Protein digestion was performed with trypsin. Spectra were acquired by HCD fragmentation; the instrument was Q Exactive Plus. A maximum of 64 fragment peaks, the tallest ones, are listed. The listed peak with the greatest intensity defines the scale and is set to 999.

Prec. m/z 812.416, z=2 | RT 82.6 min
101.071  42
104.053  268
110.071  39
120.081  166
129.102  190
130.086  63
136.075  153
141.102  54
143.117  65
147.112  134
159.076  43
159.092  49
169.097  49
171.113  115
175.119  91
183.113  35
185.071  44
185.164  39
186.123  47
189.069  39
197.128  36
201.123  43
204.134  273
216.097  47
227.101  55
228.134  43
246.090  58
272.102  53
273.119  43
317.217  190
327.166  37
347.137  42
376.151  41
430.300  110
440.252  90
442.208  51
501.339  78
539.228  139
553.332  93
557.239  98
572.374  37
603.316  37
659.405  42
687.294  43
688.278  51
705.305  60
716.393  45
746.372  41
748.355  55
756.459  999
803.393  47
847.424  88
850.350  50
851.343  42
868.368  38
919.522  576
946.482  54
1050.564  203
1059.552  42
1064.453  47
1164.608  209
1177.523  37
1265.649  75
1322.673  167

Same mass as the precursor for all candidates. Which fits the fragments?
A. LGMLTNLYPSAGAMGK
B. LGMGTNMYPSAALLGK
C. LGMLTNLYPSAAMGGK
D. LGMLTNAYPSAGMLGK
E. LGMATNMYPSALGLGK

Best fit: B

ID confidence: almost certain, 99%
Marked peaks: 104.053 [Imm-M]; 129.102 [y(1)-H2O]; 130.086 [y(1)-NH3]; 136.075 [Imm-Y]; 143.117 [a(2)]; 147.112 [y(1)]; 159.076 [internal GT]; 171.113 [b(2)]; 186.123 [y(2)-H2O]; 189.069 [internal GM]; 204.134 [y(2)]; 216.097 [internal TN]; 246.090 [internal NM]; 273.119 [internal GTN]; 317.217 [y(3)]; 327.166 [internal PSAA]; 347.137 [internal TNM]; 430.300 [y(4)]; 440.252 [internal PSAAL]; 442.208 [b(5)-H2O]; 501.339 [y(5)]; 553.332 [internal PSAALL]; 557.239 [b(6)-NH3]; 572.374 [y(6)]; 659.405 [y(7)]; 687.294 [b(7)-H2O]; 688.278 [b(7)-NH3]; 705.305 [b(7)]; 756.459 [y(8)]; 850.350 [b(8)-H2O]; 851.343 [b(8)-NH3]; 868.368 [b(8)]; 919.522 [y(9)]; 1050.564 [y(10)]; 1164.608 [y(11)]; 1265.649 [y(12)]; 1322.673 [y(13)]